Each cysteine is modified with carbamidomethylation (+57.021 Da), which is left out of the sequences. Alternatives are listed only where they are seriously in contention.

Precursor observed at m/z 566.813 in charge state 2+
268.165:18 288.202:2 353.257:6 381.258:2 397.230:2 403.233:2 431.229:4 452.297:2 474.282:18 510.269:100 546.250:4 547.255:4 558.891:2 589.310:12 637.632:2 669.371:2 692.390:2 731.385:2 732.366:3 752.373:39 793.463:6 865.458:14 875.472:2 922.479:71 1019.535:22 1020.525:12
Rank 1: LPGLYDWLR
Est. probability: 99%
Runners-up: none in contention
Modified residues: none
Formula: C55H81N13O13
Calculated mass: 1131.6077 Da
Intensity explained: 84%
Bond coverage: 7 of 8
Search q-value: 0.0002
Organism: Myxococcus xanthus
Annotated peaks: b3 at 268.165 | y2 at 288.202 | internal PGLY at 431.229 | y3 at 474.282 | y8++ at 510.269 | y4 at 589.310 | y5 at 752.373 | y6 at 865.458 | y7 at 922.479 | y8 at 1019.535

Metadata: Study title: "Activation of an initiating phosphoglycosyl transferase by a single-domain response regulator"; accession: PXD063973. The analysed material came from Myxococcus xanthus DK 1622. Conditions of this sample: strain: DK1622 background; material: cells. The protease here was trypsin. MS instrument: Orbitrap Exploris 480 | fragmentation: HCD.